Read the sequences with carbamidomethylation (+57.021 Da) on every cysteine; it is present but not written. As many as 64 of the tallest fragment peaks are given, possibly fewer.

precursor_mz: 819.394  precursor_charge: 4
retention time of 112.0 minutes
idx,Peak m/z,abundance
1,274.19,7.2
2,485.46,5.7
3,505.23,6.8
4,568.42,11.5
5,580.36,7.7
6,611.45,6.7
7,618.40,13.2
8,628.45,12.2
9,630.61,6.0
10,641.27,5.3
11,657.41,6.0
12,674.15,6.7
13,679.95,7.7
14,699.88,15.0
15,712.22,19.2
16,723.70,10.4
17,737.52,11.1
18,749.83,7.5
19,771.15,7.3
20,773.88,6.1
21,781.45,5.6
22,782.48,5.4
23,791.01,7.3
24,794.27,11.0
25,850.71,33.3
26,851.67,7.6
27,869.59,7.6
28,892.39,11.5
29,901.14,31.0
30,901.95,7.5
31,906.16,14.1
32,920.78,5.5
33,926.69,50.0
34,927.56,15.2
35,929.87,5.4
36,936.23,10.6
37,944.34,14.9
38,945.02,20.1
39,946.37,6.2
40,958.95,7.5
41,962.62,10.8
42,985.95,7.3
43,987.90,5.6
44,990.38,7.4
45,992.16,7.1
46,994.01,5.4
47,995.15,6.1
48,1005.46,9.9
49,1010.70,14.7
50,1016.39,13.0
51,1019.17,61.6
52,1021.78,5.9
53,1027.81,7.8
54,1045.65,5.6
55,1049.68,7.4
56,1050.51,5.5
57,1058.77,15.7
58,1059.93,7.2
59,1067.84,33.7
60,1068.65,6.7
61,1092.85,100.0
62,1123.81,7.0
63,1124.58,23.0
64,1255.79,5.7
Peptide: LNTDIAGLASAIDMSTNYN(+0.98)SDSLHFSNVFR
Est. probability: 50%
Alternatives: LNTDIAGLASAIDMSTNYNSDSLHFSN(+0.98)VFR 15%; LNTDIAGLASAIDMSTN(+0.98)YNSDSLHFSNVFR 15%; LNTDIAGLASAIDMSTNYNSDSLHFSNVFR picked at isotope +1 10%
Source protein: Apolipoprotein B-100 (APOB, P04114)
Residues: 1868-1897
Protein's organism: Homo sapiens
Ion assignments (top candidate): 906.16: y7 | 1019.17: y8 | 850.71: y14++ | 901.14: y15++ | 945.02: y16++ | 1067.84: y18++ | 1124.58: y19++ | 944.34: y26+++ | 1016.39: y28+++ | 737.52: b15++ | 926.69: b18++ | 892.39: y15-H2O++ | 1058.77: y18-H2O++ | 712.22: y12++ or y18+++ | 936.23: y16-NH3++ or y16-H2O++

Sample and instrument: Source species: Homo sapiens. The protein sample was treated with trypsin for digestion. Mass spectrometer: LTQ Orbitrap Elite. Fragmentation method: CID. Low-resolution MS/MS; allow 0.5 m/z on fragment masses.